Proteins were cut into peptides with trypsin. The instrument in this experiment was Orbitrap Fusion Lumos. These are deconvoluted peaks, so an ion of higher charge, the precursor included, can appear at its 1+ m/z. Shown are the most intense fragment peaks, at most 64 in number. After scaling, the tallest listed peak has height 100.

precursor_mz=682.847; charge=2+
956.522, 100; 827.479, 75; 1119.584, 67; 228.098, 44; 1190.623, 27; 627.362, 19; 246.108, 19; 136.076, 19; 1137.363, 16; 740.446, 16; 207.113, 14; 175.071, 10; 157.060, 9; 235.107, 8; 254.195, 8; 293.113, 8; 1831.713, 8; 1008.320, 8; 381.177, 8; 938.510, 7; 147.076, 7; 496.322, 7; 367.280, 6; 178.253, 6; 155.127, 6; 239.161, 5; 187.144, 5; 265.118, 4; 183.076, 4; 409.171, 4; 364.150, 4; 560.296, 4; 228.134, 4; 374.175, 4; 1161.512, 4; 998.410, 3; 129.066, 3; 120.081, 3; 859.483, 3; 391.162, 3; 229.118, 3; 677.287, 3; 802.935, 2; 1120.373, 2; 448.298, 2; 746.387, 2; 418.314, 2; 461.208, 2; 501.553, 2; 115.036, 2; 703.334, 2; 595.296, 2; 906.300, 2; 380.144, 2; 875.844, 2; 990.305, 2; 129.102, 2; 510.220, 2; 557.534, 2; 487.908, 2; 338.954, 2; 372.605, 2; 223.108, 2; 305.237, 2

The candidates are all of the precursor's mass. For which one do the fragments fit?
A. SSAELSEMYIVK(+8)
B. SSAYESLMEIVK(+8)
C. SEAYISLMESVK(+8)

Which one? B, SSAYESLMEIVK(+8). Matches among the b and y ions: 9 for A, 15 for B and 2 for C.

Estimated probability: 99%
Peak annotations:
136.076  imm(Y)
147.076  a2
155.127  y1
157.060  b2-H2O
175.071  b2
207.113  internal-AY-CO
228.098  b3-H2O
235.107  internal-AY
246.108  b3
254.195  y2
265.118  internal-YE-CO
293.113  internal-YE
364.150  internal-AYE
367.280  y3
374.175  internal-LME
380.144  internal-YES
381.177  a4
391.162  b4-H2O
409.171  b4
461.208  internal-ESLM
496.322  y4
560.296  y9++
627.362  y5
740.446  y6
827.479  y7
938.510  y8-H2O
956.522  y8
998.410  b9
1119.584  y9
1190.623  y10